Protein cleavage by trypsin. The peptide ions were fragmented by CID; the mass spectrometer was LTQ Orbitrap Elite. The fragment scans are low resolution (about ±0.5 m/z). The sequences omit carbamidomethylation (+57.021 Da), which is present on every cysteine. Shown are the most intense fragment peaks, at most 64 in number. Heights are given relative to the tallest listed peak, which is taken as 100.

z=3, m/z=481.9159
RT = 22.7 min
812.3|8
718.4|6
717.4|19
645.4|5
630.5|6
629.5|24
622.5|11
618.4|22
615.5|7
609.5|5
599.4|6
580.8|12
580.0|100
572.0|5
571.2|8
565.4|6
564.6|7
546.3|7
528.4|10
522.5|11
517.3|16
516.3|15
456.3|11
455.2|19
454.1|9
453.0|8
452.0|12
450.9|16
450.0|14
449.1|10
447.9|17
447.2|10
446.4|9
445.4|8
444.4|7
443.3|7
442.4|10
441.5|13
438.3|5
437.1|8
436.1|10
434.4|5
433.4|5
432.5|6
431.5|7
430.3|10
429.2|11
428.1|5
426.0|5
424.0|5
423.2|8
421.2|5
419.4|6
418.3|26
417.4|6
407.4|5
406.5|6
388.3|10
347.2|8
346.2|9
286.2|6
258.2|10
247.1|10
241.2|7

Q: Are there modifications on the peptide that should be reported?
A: No reportable modification.

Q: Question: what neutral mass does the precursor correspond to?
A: Result 1442.726 Da; calc: (m/z − 1.00728) × 3.

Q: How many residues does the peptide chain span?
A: 12 amino acid residues.

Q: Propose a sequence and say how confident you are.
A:
  WVDDKGQVQVNR - 99%

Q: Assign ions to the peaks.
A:
388.3: y3
615.5: y5
522.5: y9^2
580.0: y10^2
629.5: y11^2
286.2: b2
258.2: a2
516.3: y4 or b4

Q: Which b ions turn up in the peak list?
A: b2.

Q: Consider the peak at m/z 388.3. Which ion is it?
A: m/z 388.3 is labelled y3, which refers to the last 3 residues (VNR), charge 1+.

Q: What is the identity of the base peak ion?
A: The peak at m/z 580.0 is assigned to y10^2, which represents the last 10 residues (DDKGQVQVNR), charge 2+.

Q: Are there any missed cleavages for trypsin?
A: The peptide has 1, after K5.